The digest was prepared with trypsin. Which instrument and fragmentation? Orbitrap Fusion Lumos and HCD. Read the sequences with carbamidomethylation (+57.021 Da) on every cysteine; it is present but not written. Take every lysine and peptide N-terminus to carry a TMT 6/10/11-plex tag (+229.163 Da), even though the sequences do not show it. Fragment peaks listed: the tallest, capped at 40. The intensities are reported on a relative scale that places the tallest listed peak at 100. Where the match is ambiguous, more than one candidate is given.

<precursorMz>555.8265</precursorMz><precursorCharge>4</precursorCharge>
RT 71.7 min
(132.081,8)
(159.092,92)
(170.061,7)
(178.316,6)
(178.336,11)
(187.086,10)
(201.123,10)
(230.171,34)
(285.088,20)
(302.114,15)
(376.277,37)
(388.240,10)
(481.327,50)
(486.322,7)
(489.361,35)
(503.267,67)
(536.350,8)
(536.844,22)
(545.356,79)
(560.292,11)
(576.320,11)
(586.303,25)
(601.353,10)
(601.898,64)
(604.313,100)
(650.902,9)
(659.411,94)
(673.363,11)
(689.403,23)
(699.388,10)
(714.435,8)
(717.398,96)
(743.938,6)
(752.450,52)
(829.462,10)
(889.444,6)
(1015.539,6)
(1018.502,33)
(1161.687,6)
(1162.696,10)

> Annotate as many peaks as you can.
y1 376.277 | y2 489.361 | y4++ 481.327 | y5++ 545.356 | y6++ 601.898 | y7++ 659.411 | y8++ 752.450 | b2 388.240 | b3 503.267 | b4 604.313 | b5 717.398 | b7 1018.502 | y5-H2O++ 536.350 | y5-NH3++ 536.844 | y7-NH3++ 650.902 | y8-NH3++ 743.938 | b4-H2O 586.303 | b5-H2O 699.388 | a4 576.320 | a5 689.403 | WD internal 302.114 | QK internal 486.322 | QKD internal 601.353 | DIQK internal 714.435 | Imm-W 159.092 | whole tag 230.171

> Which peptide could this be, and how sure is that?
SADTLWDIQKDLK, 0.99

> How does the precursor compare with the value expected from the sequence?
The calculated value is m/z 555.8265, and the resulting error is -0.1 ppm.

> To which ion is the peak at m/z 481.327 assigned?
m/z 481.327 represents y4++, namely the last 4 residues (KDLK), charge 2+.

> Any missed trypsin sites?
Yes, 1; the enzyme did not cut after K10.

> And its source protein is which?
L-lactate dehydrogenase B chain (LDHB, P07195), residues 320 to 332.